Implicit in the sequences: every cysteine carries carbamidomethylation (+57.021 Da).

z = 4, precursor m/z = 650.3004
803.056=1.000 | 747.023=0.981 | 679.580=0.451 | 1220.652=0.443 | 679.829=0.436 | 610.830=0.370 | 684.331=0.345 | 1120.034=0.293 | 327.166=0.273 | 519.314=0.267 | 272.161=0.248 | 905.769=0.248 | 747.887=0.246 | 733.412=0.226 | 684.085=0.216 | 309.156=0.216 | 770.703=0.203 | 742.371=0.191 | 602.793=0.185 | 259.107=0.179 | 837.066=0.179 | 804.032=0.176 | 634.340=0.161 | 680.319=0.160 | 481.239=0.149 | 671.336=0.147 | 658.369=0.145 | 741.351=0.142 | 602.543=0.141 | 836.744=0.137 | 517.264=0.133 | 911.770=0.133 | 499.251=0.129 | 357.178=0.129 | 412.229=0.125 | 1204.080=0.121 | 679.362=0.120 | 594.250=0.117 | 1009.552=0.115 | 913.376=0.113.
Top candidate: EFGADADLVHPDEVSGDDAFVAHGK, probability 60%
Precursor neutral mass: 2597.172 Da
Fragment annotation: [(412.229, "y4"), (658.369, "y6"), (259.107, "b2-H2O")]

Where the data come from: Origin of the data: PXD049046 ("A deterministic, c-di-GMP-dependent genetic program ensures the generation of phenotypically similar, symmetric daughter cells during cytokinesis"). This sample is of Myxococcus xanthus origin. Cells with biotin 100 µM and cephalexin 35 µg/ml for 4 h; RIPA lysis, streptavidin bead enrichment, on-bead trypsin digest, C18 desalting; nanoLC C18 40 min gradient, Orbitrap Exploris 480, data-dependent acquisition. Sample conditions: material: cells; treatment: biotin 100 µM and cephalexin 35 µg/ml; time: 4 h; medium: 1% CTT liquid medium; extract: streptavidin enrichment of biotinylated proteins, on-bead tryptic digest. Digestion was done with trypsin. The mass spectrometer used was Orbitrap Exploris 480, with HCD as the fragmentation method.